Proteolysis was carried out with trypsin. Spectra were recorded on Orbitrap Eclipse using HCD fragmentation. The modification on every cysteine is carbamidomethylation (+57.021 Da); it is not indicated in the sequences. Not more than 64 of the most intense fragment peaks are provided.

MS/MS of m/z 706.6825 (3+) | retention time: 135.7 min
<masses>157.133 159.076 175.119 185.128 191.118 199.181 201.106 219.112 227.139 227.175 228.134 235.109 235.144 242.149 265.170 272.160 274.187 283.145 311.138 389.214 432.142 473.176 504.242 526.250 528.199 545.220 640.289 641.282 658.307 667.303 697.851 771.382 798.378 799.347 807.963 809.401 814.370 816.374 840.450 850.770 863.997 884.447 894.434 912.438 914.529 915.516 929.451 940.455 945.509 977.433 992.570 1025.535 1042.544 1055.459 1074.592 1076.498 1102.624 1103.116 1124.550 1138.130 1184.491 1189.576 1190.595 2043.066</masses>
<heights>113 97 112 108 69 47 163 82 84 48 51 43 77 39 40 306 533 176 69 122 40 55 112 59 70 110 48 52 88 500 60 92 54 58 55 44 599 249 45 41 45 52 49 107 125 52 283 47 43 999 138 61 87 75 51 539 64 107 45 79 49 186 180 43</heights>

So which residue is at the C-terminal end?
R (arginine).

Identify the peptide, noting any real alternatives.
SALLDSDNLLVYFYDDVR, 0.99

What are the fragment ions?
y1 175.12; y2 274.19; y3 389.21; y4 504.24; y5 667.30; y6 814.37; y7 977.43; y8 1076.50; y9 1189.58; b2 159.08; b3 272.16; b8 816.37; b9 929.45; b10 1042.54; b8-NH3 799.35; b9-NH3 912.44; internal AL-CO 157.13; internal AL 185.13; internal LL-CO 199.18; internal LL 227.18; internal NL 228.13; internal YF-CO 283.15; internal YF 311.14

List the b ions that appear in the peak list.
b2, b3, b8, b9 and b10.

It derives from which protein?
Long-chain-fatty-acid--CoA ligase (I79_020004, G3I8X2), residues 73 to 90; number of other genes with the same peptide: 1.

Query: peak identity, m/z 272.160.
That's b3 at m/z 272.160, in other words the first 3 residues (SAL), charge 1+.